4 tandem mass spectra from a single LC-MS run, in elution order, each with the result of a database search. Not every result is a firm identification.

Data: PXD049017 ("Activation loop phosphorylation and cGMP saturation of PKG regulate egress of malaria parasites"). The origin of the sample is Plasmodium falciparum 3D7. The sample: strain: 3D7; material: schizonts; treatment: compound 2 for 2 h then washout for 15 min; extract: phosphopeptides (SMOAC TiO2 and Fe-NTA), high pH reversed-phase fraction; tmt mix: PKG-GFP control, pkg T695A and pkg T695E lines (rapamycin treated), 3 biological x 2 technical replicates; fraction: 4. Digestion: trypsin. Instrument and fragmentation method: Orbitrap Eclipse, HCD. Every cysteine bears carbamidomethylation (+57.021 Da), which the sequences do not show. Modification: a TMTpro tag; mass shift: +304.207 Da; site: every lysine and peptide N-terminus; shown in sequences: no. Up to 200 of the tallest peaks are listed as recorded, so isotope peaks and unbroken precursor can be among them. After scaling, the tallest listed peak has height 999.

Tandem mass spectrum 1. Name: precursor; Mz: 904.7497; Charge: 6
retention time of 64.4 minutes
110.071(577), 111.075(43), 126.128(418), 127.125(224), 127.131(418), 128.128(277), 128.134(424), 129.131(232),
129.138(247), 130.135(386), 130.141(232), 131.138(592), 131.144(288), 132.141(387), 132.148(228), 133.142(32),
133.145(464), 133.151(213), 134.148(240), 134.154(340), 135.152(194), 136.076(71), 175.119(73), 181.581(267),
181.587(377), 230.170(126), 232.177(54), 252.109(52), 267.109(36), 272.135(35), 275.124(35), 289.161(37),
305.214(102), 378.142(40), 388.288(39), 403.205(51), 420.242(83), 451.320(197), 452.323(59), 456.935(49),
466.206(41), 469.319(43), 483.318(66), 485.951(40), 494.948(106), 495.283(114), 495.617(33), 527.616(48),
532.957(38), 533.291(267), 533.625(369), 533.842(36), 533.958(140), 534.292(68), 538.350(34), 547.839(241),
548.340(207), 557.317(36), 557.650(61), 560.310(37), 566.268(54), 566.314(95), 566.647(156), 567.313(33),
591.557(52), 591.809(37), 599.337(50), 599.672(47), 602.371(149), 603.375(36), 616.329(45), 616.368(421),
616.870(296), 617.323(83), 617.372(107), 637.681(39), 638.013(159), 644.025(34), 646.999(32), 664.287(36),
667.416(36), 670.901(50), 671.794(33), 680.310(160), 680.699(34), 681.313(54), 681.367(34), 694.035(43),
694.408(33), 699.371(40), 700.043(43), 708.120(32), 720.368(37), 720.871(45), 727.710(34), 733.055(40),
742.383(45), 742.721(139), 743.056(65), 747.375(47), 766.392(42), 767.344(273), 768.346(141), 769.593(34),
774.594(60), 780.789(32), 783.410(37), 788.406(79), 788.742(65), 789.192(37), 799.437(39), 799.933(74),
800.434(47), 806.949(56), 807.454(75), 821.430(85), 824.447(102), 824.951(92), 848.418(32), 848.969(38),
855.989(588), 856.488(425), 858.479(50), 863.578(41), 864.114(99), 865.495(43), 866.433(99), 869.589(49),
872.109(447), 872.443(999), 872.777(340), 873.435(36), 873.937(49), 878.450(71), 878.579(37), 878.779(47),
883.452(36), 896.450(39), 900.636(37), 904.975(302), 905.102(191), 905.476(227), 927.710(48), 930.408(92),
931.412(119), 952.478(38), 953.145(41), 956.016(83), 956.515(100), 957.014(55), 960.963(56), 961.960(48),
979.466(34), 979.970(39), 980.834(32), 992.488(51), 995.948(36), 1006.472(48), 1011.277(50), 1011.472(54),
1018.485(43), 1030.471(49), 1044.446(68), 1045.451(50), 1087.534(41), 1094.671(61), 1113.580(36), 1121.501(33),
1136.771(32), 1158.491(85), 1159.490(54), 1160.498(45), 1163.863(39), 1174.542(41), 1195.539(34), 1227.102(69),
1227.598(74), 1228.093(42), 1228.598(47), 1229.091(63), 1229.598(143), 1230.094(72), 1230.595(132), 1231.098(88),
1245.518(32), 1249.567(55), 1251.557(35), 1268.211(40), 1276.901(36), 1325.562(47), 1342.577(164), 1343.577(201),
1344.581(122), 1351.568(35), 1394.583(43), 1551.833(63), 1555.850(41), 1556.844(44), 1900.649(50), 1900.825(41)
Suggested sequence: DKIEHHNDVVDQGEHVQHEETS(+79.97)DKNS(+79.97)PSNNYSNYNNR isolated at M+1 (65%); or DKIEHHNDVVDQGEHVQHEET(+79.97)SDKNS(+79.97)PSNNYSNYNNR isolated at M+1 (25%); or DKIEHHNDVVDQGEHVQHEET(+79.97)S(+79.97)DKNSPSNNYSNYNNR isolated at M+1 (5%)
Positional isomers that this scan does not fully resolve.
Source protein: Uncharacterized protein (PF3D7_0307700, O97255); Location: 483-519
Peak identities, assuming the first:
- y1, 175.119
- y2, 289.161
- y3, 403.205
- y4, 566.268
- y5, 680.310
- y6, 767.344
- y7, 930.408
- y8, 1044.446
- y9, 1158.491
- y10, 1245.518
- y11, 1342.577
- y11 2+, 671.794
- b1, 420.242
- b3 2+, 483.318
- b4, 1094.671
- b4 2+, 547.839
- b5 2+, 616.368
- b6 3+, 456.935
- b7 3+, 494.948
- b8 2+, 799.437
- b8 3+, 533.291
- b9 2+, 848.969
- b9 3+, 566.314
- b10 3+, 599.337
- b11 2+, 956.016
- b11 3+, 637.681
- b13 3+, 699.371
- b14 3+, 742.383
- b19 3+, 952.478
- y2-NH3, 272.135
- y4-NH3 2+, 275.124
- y11-NH3, 1325.562
- internal HNDV, 466.206
- imm(H), 110.071
- imm(Y), 136.076
- intact tag, 305.214
- tag reporter, 126.128
- tag reporter, 127.125
- tag reporter, 127.131
- tag reporter, 128.128
- tag reporter, 128.134
- tag reporter, 129.131
- tag reporter, 129.138
- tag reporter, 130.135
- tag reporter, 130.141
- tag reporter, 131.138
- tag reporter, 131.144
- tag reporter, 132.141
- tag reporter, 132.148
- tag reporter, 133.142
- tag reporter, 133.145
- tag reporter, 133.151
- tag reporter, 134.148
- tag reporter, 134.154
- tag reporter, 135.152
- imm(H) M+1, 111.075
- b7 3+ M+1, 495.283
- b7 3+ M+2, 495.617
- b8 3+ M+1, 533.625
- b8 3+ M+2, 533.958
- b8 3+ M+3, 534.292
- b4 2+ M+1, 548.340
- b9 3+ M+1, 566.647
- b10 3+ M+1, 599.672
- b5 2+ M+1, 616.870
- b5 2+ M+2, 617.372
- b11 3+ M+1, 638.013
- y5 M+1, 681.313
- b14 3+ M+1, 742.721
- b14 3+ M+2, 743.056
- y6 M+1, 768.346
- b8 2+ M+1, 799.933
- b8 2+ M+2, 800.434
- y7 M+1, 931.412
- b11 2+ M+1, 956.515
- b11 2+ M+2, 957.014
- y8 M+1, 1045.451
- y9 M+1, 1159.490
- y9 M+2, 1160.498
- y11 M+1, 1343.577
- y11 M+2, 1344.581

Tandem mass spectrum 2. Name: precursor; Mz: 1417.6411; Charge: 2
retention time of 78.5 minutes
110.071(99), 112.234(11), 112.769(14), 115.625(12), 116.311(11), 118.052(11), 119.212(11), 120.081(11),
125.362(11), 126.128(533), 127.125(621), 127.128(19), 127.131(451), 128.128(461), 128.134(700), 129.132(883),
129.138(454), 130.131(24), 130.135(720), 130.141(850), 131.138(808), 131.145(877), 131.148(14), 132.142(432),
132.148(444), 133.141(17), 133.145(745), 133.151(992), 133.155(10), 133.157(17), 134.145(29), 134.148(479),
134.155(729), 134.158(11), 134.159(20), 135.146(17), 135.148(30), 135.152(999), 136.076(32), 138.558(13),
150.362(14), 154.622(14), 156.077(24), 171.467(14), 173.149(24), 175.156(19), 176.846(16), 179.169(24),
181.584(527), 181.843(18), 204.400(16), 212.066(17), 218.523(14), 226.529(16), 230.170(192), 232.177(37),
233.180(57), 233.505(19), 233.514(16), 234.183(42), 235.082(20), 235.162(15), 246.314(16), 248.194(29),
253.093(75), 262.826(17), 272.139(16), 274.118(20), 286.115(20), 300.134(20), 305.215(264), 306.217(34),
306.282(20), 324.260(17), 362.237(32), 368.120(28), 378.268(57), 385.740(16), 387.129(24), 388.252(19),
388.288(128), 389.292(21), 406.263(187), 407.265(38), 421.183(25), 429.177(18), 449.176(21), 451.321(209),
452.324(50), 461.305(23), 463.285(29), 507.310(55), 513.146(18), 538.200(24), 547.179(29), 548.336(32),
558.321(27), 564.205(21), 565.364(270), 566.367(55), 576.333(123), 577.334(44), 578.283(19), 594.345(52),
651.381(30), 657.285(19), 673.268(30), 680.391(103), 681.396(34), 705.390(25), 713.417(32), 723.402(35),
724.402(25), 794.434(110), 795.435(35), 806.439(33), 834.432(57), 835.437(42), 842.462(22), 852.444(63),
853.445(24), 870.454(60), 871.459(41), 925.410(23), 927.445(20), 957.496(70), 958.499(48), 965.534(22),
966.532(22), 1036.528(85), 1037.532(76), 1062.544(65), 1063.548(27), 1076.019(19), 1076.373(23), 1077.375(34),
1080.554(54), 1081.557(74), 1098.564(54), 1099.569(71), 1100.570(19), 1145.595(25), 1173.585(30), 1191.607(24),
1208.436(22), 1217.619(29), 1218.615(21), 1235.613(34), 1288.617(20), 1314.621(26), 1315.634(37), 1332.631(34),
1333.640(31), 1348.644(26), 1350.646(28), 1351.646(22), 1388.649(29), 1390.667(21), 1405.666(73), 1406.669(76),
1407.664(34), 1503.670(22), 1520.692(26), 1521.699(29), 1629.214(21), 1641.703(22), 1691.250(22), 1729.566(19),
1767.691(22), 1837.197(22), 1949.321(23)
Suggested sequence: TTS(+79.97)FELDHNGNNYYNDNK (95%)
Formula: C107[13C]14H179N28[15N]4O44P; Bond coverage: 9 of 17; Source protein: Uncharacterized protein (PF3D7_0714200, Q8IBV5); Location: 1084-1101
Peak identities:
- y1, 451.321
- y2, 565.364
- y3, 680.391
- y4, 794.434
- y5, 957.496
- y8, 1348.644
- y9, 1405.666
- b1, 406.263
- b2, 507.310
- y2-NH3, 548.336
- y9-NH3, 1388.649
- b3-H3PO4, 576.333
- b4-H3PO4, 723.402
- b5-H3PO4, 852.444
- b6-H3PO4, 965.534
- b7-H3PO4, 1080.554
- b8-H3PO4, 1217.619
- a1, 378.268
- internal NGN, 286.115
- internal GNNY, 449.176
- imm(H), 110.071
- imm(F), 120.081
- imm(Y), 136.076
- intact tag, 305.215
- tag reporter, 126.128
- tag reporter, 127.125
- tag reporter, 127.128
- tag reporter, 127.131
- tag reporter, 128.128
- tag reporter, 128.134
- tag reporter, 129.132
- tag reporter, 129.138
- tag reporter, 130.131
- tag reporter, 130.135
- tag reporter, 130.141
- tag reporter, 131.138
- tag reporter, 131.145
- tag reporter, 131.148
- tag reporter, 132.142
- tag reporter, 132.148
- tag reporter, 133.141
- tag reporter, 133.145
- tag reporter, 133.151
- tag reporter, 133.155
- tag reporter, 133.157
- tag reporter, 134.145
- tag reporter, 134.148
- tag reporter, 134.155
- tag reporter, 134.158
- tag reporter, 134.159
- tag reporter, 135.146
- tag reporter, 135.148
- tag reporter, 135.152
- intact tag M+1, 306.217
- b1 M+1, 407.265
- y1 M+1, 452.324
- y2 M+1, 566.367
- b3-H3PO4 M+1, 577.334
- y3 M+1, 681.396
- b4-H3PO4 M+1, 724.402
- y4 M+1, 795.435
- b5-H3PO4 M+1, 853.445
- y5 M+1, 958.499
- b6-H3PO4 M+1, 966.532
- b8-H3PO4 M+1, 1218.615
- y9 M+1, 1406.669
- y9 M+2, 1407.664

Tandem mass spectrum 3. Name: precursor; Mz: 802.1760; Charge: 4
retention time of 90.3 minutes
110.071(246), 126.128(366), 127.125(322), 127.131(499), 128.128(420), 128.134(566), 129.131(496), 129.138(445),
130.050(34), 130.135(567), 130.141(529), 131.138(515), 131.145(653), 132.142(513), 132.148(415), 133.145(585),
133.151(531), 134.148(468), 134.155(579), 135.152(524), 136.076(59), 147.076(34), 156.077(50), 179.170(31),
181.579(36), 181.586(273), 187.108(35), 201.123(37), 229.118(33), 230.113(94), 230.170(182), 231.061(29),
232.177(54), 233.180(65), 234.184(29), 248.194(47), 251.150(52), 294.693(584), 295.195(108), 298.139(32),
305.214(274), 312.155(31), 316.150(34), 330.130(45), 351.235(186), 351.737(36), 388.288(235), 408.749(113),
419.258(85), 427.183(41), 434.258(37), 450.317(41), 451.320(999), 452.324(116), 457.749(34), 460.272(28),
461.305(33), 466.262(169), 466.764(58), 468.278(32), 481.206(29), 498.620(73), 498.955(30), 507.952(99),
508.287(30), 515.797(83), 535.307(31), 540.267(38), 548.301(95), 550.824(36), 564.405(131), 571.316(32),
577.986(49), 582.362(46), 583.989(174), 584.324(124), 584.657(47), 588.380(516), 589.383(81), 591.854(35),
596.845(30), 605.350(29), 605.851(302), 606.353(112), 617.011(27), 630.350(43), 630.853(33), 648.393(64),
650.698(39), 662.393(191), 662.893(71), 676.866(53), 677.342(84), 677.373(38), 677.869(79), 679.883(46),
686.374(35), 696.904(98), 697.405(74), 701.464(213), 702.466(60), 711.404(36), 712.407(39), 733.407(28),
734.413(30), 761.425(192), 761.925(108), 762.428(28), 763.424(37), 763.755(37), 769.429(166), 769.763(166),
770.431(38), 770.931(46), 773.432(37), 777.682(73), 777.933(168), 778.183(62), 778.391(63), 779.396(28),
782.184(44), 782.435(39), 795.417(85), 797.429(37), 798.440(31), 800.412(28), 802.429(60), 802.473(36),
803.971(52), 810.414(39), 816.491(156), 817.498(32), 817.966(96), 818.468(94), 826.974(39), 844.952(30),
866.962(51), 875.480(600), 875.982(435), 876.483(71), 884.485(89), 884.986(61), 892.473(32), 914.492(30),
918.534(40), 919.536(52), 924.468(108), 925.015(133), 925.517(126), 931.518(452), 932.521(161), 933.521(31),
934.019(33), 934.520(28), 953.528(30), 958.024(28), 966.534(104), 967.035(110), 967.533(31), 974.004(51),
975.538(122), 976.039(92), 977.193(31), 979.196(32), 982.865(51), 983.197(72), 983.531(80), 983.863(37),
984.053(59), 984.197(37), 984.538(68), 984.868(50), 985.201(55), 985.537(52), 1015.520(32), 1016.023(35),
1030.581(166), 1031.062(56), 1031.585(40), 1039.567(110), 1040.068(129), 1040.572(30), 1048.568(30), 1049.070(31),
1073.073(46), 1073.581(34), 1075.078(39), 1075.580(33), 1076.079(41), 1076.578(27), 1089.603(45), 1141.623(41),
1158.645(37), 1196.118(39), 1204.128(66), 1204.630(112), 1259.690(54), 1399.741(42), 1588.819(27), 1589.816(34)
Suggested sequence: NEETKLS(+79.97)EIDVTQVN(+0.98)DIHK (90%)
Formula: C117[13C]21H229N28[15N]6O49P; Bond coverage: 17 of 18; Source protein: Telomere repeat-binding zinc finger protein (PF3D7_1209300, Q7KQK4); Location: 954-972
Peak identities:
- y1, 451.320
- y2, 588.380
- y2 2+, 294.693
- y3, 701.464
- y3 2+, 351.235
- y4, 816.491
- y4 2+, 408.749
- y5, 931.518
- y5 2+, 466.262
- y6, 1030.581
- y6 2+, 515.797
- y7, 1158.645
- y8, 1259.690
- y8 2+, 630.350
- y9 2+, 679.883
- b1, 419.258
- b2, 548.301
- b3, 677.342
- b4, 778.391
- b5 2+, 605.851
- b6 2+, 662.393
- b8 2+, 810.414
- b9 2+, 866.962
- b10 2+, 924.468
- b11 2+, 974.004
- y5-NH3, 914.492
- y5-NH3 2+, 457.749
- y7-NH3, 1141.623
- y7-NH3 2+, 571.316
- b5-H2O 2+, 596.845
- b7-H3PO4 2+, 696.904
- b8-H3PO4 2+, 761.425
- b9-H3PO4 2+, 817.966
- b10-H3PO4 2+, 875.480
- b11-H3PO4 2+, 925.015
- b12-H3PO4 2+, 975.538
- b12-H2O 2+, 1015.520
- b13-H3PO4 2+, 1039.567
- b16-H3PO4 2+, 1204.128
- precursor-H3PO4 4+, 777.682
- internal VT, 201.123
- internal ID, 229.118
- internal TQ, 230.113
- internal N(+0.98)D, 231.061
- internal IH, 251.150
- internal DVT-H2O, 298.139
- internal DVT, 316.150
- internal VN(+0.98)D, 330.130
- internal N(+0.98)DIH, 481.206
- imm(H), 110.071
- intact tag, 305.214
- tag reporter, 126.128
- tag reporter, 127.125
- tag reporter, 127.131
- tag reporter, 128.128
- tag reporter, 128.134
- tag reporter, 129.131
- tag reporter, 129.138
- tag reporter, 130.135
- tag reporter, 130.141
- tag reporter, 131.138
- tag reporter, 131.145
- tag reporter, 132.142
- tag reporter, 132.148
- tag reporter, 133.145
- tag reporter, 133.151
- tag reporter, 134.148
- tag reporter, 134.155
- tag reporter, 135.152
- y2 2+ M+1, 295.195
- y3 2+ M+1, 351.737
- y1 M+1, 452.324
- y5 2+ M+1, 466.764
- y2 M+1, 589.383
- b5 2+ M+1, 606.353
- y8 2+ M+1, 630.853
- b6 2+ M+1, 662.893
- b7-H3PO4 2+ M+1, 697.405
- y3 M+1, 702.466
- b8-H3PO4 2+ M+1, 761.925
- b8-H3PO4 2+ M+2, 762.428
- precursor-H3PO4 4+ M+1, 777.933
- precursor-H3PO4 4+ M+2, 778.183
- b4 M+1, 779.396
- y4 M+1, 817.498
- b9-H3PO4 2+ M+1, 818.468
- b10-H3PO4 2+ M+1, 875.982
- b10-H3PO4 2+ M+2, 876.483
- b11-H3PO4 2+ M+1, 925.517
- y5 M+1, 932.521
- y5 M+2, 933.521
- y5 M+3, 934.520
- b12-H3PO4 2+ M+1, 976.039
- b12-H2O 2+ M+1, 1016.023
- y6 M+1, 1031.585
- b13-H3PO4 2+ M+1, 1040.068
- b13-H3PO4 2+ M+2, 1040.572
- b16-H3PO4 2+ M+1, 1204.630

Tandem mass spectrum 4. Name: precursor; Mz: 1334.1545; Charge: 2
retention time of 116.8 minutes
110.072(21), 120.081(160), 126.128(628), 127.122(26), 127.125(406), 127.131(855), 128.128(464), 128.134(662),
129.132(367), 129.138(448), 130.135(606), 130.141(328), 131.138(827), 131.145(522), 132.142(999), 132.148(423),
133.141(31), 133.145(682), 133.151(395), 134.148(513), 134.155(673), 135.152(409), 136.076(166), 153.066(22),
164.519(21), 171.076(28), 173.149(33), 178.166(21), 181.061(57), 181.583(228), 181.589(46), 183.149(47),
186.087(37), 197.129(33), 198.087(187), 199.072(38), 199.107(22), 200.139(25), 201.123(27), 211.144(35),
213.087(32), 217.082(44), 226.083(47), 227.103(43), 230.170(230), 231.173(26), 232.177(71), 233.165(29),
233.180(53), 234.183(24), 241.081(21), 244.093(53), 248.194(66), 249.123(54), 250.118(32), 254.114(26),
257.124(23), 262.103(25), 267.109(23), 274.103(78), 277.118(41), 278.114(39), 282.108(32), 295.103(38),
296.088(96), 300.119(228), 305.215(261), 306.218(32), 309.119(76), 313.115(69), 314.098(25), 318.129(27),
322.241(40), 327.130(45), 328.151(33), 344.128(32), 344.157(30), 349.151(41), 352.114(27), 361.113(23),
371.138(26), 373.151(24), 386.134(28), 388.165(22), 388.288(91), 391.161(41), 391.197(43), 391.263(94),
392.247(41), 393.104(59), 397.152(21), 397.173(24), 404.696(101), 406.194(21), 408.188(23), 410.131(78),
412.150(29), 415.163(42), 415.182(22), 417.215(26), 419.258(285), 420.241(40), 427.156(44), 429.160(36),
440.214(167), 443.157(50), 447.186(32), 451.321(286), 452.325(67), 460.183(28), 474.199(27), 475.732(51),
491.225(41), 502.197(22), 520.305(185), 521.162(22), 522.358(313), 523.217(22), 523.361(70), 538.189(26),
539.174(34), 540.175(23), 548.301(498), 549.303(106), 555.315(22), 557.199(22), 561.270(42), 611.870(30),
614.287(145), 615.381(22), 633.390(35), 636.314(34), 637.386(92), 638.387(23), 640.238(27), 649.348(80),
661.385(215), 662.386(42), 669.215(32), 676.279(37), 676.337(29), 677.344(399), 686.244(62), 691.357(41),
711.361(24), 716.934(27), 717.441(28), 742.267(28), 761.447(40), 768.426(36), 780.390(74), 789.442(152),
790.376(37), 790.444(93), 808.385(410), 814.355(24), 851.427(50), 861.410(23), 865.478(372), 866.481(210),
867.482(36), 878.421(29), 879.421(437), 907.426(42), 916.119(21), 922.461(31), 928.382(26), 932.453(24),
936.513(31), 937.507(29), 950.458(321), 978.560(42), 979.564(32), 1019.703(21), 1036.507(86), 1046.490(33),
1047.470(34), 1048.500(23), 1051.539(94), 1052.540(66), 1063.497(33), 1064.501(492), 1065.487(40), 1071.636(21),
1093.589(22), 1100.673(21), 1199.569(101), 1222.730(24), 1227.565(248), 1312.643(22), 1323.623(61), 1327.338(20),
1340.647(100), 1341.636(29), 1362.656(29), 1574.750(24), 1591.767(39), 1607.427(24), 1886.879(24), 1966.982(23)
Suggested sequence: NEIQFDQS(+79.97)NIDIPMDAK isolated at M+1 (90%); or NEIQFDQS(+79.97)N(+0.98)IDIPMDAK (10%)
The 1 Da shift has two readings: isotope or deamidation.
Formula: C100[13C]14H183N24[15N]4O40PS; Bond coverage: 13 of 16; Source protein: Uncharacterized protein (PF3D7_1019100, Q8IJL1); Location: 510-526
Peak identities, assuming the first:
- y1, 451.321
- y2, 522.358
- y3, 637.386
- y4, 768.426
- y5, 865.478
- y6, 978.560
- y7, 1093.589
- y11 2+, 808.385
- b1, 419.258
- b2, 548.301
- b3, 661.385
- b4, 789.442
- b5, 936.513
- b6, 1051.539
- b9-H3PO4, 1362.656
- a1, 391.263
- a2, 520.305
- a3, 633.390
- a4, 761.447
- internal PMD, 344.128
- internal QFD, 391.161
- internal PMDA, 415.163
- imm(F), 120.081
- intact tag, 305.215
- tag reporter, 126.128
- tag reporter, 127.122
- tag reporter, 127.125
- tag reporter, 127.131
- tag reporter, 128.128
- tag reporter, 128.134
- tag reporter, 129.132
- tag reporter, 129.138
- tag reporter, 130.135
- tag reporter, 130.141
- tag reporter, 131.138
- tag reporter, 131.145
- tag reporter, 132.142
- tag reporter, 132.148
- tag reporter, 133.141
- tag reporter, 133.145
- tag reporter, 133.151
- tag reporter, 134.148
- tag reporter, 134.155
- tag reporter, 135.152
- intact tag M+1, 306.218
- y1 M+1, 452.325
- y2 M+1, 523.361
- b2 M+1, 549.303
- y3 M+1, 638.387
- b3 M+1, 662.386
- b4 M+1, 790.444
- y5 M+1, 866.481
- y5 M+2, 867.482
- y6 M+1, 979.564
- b6 M+1, 1052.540